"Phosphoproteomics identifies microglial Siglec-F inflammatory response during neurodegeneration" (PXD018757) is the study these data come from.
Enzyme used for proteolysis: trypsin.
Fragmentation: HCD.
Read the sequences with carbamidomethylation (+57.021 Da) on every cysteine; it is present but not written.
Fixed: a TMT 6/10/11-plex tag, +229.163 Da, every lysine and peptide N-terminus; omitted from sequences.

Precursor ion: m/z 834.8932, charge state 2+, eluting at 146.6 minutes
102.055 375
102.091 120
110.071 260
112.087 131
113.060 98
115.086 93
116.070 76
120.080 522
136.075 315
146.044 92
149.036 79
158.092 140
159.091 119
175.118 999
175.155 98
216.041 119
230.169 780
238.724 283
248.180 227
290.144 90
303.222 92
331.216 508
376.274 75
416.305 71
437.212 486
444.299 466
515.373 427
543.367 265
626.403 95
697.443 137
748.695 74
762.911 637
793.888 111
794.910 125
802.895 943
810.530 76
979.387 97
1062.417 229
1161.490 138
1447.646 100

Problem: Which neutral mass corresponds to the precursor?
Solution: 1667.772 Da, found by subtracting 1.00728 from the m/z and multiplying the difference by 2.

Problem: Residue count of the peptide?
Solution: The peptide has 11 residues.

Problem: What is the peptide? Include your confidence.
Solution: {"TLVM[+15.9949]AIY[+79.9663]DFDR": 0.99}

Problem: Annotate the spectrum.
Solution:
| m/z | ion |
|---|---|
| 175.118 | y1+ +R |
| 290.144 | y2+ +D |
| 437.212 | y3+ +F |
| 979.387 | y7+ |
| 331.216 | b1+ +T |
| 444.299 | b2+ +L |
| 543.367 | b3+ +V |
| 158.092 | y1-NH3+ |
| 1062.417 | y8-CH4SO+ |
| 1161.490 | y9-CH4SO+ |
| 626.403 | b4-CH4SO+ |
| 697.443 | b5-CH4SO+ |
| 303.222 | a1+ |
| 416.305 | a2+ |
| 515.373 | a3+ |
| 802.895 | p-CH4SO++ |
| 112.087 | immonium R-NH3 |
| 120.080 | immonium F |
| 136.075 | immonium Y |
| 216.041 | immonium Y(ph) |
| 230.169 | whole tag |